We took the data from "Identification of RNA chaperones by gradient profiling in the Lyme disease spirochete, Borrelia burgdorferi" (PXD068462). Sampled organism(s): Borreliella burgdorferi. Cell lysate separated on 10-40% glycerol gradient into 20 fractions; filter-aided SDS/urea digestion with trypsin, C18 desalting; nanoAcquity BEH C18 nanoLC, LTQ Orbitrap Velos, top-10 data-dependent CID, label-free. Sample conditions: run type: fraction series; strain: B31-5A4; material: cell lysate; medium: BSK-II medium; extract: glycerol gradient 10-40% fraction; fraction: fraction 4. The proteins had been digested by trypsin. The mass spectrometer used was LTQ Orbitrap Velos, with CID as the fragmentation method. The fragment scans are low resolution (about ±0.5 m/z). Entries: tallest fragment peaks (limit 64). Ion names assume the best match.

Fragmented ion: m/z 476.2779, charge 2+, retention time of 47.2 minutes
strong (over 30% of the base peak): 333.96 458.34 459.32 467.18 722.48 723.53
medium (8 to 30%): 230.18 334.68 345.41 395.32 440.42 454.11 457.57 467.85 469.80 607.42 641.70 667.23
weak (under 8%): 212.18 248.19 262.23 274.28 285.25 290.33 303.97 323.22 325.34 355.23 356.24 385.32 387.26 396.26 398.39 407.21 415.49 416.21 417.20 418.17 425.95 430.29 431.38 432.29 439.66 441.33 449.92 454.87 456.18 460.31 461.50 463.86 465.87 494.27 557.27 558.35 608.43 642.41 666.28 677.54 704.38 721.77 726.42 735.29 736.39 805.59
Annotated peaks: 212.18 b2-H2O; 230.18 b2; 248.19 y2; 345.41 b3; 395.32 y3; 396.26 y3 M+1; 440.42 b4-H2O; 458.34 b4; 467.18 precursor-H2O²⁺; 494.27 y4; 607.42 y5; 608.43 y5 M+1; 722.48 y6; 723.53 y6 M+1; 805.59 b7
Best hit: TKDLVFTK (high)
Modifications: none
Formula: C44H74N10O13
Theoretical neutral mass: 950.5437 Da
Precursor error: -2.6 ppm
Share of listed intensity explained: 45%
Bond coverage: 6 of 7
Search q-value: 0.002
Source protein: Outer surface protein A (ospA, P0CL66)